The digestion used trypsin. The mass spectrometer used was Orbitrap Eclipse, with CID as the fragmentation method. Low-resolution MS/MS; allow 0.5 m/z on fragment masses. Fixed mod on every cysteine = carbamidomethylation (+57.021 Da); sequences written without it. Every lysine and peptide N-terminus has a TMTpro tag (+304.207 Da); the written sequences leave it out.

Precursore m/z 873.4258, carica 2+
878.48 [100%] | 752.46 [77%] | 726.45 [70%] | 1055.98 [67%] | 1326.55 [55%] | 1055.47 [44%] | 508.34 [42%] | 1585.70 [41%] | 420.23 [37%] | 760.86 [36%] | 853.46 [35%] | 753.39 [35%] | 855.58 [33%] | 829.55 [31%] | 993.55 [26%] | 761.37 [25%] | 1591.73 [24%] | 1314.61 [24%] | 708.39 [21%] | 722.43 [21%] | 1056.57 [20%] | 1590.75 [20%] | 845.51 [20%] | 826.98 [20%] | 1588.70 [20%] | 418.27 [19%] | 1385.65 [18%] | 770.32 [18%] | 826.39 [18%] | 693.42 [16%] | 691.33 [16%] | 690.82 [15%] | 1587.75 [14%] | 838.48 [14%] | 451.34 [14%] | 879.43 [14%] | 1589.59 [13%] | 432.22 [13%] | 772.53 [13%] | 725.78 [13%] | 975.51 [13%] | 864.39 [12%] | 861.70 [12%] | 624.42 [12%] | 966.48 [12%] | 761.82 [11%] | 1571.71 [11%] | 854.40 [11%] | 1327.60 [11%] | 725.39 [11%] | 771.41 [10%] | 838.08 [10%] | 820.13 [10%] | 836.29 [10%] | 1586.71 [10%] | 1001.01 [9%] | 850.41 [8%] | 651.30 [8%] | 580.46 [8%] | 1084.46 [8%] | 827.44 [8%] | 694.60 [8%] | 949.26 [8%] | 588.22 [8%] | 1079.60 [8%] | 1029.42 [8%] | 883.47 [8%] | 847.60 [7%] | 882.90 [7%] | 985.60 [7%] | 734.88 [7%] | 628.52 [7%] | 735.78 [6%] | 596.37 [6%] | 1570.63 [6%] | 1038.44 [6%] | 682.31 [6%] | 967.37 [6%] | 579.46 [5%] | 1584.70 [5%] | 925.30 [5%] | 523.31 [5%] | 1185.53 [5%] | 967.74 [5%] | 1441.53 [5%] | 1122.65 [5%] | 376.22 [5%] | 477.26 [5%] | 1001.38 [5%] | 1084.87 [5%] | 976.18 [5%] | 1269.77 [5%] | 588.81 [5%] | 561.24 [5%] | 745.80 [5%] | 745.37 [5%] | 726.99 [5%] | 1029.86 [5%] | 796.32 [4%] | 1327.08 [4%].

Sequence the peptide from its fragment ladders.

With a charge of 2+, the precursor at m/z 873.4258 amounts to 1744.837 Da as a neutral molecule.

y-ion ladder, read starting at the C-terminus, from H2O plus a proton (19.018):
y 432.22: +413.20 = a stretch of undetermined residues
y 561.24: +129.02 = E
y 708.39: +147.15 = F
y 878.48: +170.09 = a gap that could be A + V, or G + L/I
y 993.55: +115.07 = D
y 1122.65: +129.10 = E
y 1326.55: +203.90 = a gap that could be F + G, or G + M(+15.99)
From: last y ion; to: whole peptide (MH+); difference: 419.29 = D with the terminal +304.21

The b series goes from the N-terminus, and its starting value is a proton (1.007):
b1 420.23: +419.22 = D with the terminal +304.21
b2 477.26: +57.03 = G
b3 624.42: +147.16 = F
b 925.30: +300.88 = a gap that could be D + W
b 1038.44: +113.14 = L/I
b 1185.53: +147.09 = F
b 1314.61: +129.08 = E
b 1385.65: +71.04 = A
b 1571.71: +186.06 = W
Last b -> MH+ - H2O (whole peptide): 156.12 = R

b 925.30 plus y 878.48 differs from the neutral mass plus two protons by 56.93 = G

With a calculated mass of 1744.838 Da, DGFEDGLFEAWR is the matched peptide. The steps do not tell L from I, so the letters chosen there are not shown by the ladders.

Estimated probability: 0.99
Fragment annotation: {"y3": 432.22, "y4": 561.24, "y5": 708.39, "y7": 878.48, "y8": 993.55, "y9": 1122.65, "y11": 1326.55, "b1": 420.23, "b2": 477.26, "b3": 624.42, "b6": 925.30, "b7": 1038.44, "b8": 1185.53, "b9": 1314.61, "b10": 1385.65, "b11": 1571.71, "y5-NH3": 691.33, "y8-H2O": 975.51, "b5-H2O": 850.41, "a3": 596.37, "a4": 725.39, "precursor-H2O(2+)": 864.39, "y7+i": 879.43}